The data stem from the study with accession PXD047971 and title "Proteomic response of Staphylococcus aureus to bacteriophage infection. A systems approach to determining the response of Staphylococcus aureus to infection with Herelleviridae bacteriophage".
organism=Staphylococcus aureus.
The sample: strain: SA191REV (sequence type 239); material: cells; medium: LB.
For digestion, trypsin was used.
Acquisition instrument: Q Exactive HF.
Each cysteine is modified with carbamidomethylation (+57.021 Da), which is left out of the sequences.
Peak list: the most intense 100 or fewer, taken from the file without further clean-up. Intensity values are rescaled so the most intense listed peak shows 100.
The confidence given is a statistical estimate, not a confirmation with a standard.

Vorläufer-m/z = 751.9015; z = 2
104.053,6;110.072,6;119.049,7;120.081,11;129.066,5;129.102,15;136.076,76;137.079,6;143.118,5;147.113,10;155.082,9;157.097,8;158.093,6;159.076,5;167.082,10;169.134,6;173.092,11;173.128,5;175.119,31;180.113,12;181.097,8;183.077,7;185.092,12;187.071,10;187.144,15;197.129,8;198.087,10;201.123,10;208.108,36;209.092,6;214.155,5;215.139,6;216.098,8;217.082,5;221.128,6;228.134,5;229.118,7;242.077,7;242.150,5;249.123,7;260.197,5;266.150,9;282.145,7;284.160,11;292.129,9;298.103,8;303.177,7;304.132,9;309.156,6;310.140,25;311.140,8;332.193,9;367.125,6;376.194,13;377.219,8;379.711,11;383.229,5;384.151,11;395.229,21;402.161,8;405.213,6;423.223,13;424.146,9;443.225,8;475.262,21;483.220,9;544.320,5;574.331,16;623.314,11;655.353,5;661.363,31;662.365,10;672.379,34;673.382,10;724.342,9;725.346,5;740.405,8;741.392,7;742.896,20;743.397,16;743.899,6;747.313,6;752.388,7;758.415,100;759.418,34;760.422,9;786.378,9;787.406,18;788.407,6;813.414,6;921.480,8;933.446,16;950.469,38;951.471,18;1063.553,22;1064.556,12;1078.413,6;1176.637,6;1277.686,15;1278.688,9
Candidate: QPTLLYDQQIQR (prob. 99%)
Mods: none
Molecular formula: C66H107N19O21
Theoretical neutral mass: 1501.7889 Da
Precursor mass error: -0.3 ppm
Explained intensity: 39%
Cleavages seen: 9 of 11
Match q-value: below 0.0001
Source protein: Exodeoxyribonuclease 7 large subunit (xseA, P67449)
Position in protein: 303-314
Organism: Staphylococcus aureus
Neutral mass: 1501.788 Da
Identified fragments:
| m/z | ion |
|---|---|
| 175.12 | y1 |
| 303.18 | y2 |
| 544.32 | y4 |
| 672.38 | y5 |
| 787.41 | y6 |
| 950.47 | y7 |
| 1063.55 | y8 |
| 1176.64 | y9 |
| 1277.69 | y10 |
| 158.09 | y1-17 |
| 655.35 | y5-17 |
| 933.45 | y7-17 |
| 208.11 | b2-18 |
| 209.09 | b2-17 |
| 309.16 | b3-18 |
| 310.14 | b3-17 |
| 423.22 | b4-17 |
| 813.41 | b7-18 |
| 742.90 | precursor-18^2 |
| 136.08 | Imm-Y |
| 137.08 | Imm-Y iso1 |
| 311.14 | b3-17 iso1 |
| 673.38 | y5 iso1 |
| 743.40 | precursor-18^2 iso1 |
| 743.90 | precursor-18^2 iso2 |
| 788.41 | y6 iso1 |
| 951.47 | y7 iso1 |
| 1064.56 | y8 iso1 |
| 1278.69 | y10 iso1 |